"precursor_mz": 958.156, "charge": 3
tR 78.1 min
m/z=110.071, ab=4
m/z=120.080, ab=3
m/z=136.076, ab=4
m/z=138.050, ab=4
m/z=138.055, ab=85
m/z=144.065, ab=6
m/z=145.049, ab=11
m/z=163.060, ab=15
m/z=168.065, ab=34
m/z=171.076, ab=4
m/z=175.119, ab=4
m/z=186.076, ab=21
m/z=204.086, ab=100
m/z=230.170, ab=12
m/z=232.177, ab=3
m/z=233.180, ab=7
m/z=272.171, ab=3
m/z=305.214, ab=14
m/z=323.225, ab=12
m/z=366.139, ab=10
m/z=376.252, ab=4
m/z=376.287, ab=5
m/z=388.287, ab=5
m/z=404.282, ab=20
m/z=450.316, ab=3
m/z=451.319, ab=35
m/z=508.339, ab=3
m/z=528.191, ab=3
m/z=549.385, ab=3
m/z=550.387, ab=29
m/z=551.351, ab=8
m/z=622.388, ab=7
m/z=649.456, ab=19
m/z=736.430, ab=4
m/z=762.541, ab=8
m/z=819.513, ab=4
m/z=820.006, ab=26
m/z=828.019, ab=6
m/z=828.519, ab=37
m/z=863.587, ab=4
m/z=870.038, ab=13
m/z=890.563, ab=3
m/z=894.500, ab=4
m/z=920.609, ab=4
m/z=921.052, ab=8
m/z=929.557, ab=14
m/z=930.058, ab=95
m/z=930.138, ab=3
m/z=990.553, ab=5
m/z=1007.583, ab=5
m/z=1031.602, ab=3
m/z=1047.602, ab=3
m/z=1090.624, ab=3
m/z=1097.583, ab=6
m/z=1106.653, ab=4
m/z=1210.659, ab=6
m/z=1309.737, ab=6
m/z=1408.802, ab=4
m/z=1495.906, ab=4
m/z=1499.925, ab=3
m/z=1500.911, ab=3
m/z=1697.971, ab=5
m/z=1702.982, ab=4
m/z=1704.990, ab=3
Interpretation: [+304.2071]-VFAN[+1216.4229]GTLVVK[+304.2071], probability 0.90
Modifications: a TMTpro tag on the N-terminus, an N-glycan of composition HexNAc2Hex5 on N4 and a TMTpro tag on K10
Chemical formula: C111[13C]14H208N16[15N]4O54
Monoisotopic mass: 2871.4496 Da
Intensity explained: 72%
Cleavages seen: 9 of 9
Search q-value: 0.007
Protein match: Matrix-remodeling-associated protein 5 (MXRA5, Q9NR99)
Measured neutral mass: 2871.446 Da
Stretches of unproven order: none
Matched peaks: 451.319 is y1, 550.387 is y2, 649.456 is y3, 762.541 is y4, 863.587 is y5, 920.609 is y6, 404.282 is b1, 551.351 is b2, 622.388 is b3, 736.430 is b4, 894.500 is b6, 1007.583 is b7, 1106.653 is b8, 990.553 is b7-NH3, 376.287 is a1, 138.055 is ox HexNAc fragment, 144.065 is ox HexNAc fragment, 168.065 is ox HexNAc-2H2O, 186.076 is ox HexNAc-H2O, 204.086 is ox HexNAc, 366.139 is ox HexHexNAc, 528.191 is ox Hex2HexNAc, 828.519 is Y0++, 930.058 is Y1++, 1031.602 is Y2++, 120.080 is F immonium, 305.214 is cleaved tag

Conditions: Sample organism: Homo sapiens. The protein sample was treated with trypsin for digestion. Which instrument and fragmentation? Orbitrap Exploris 480 and HCD.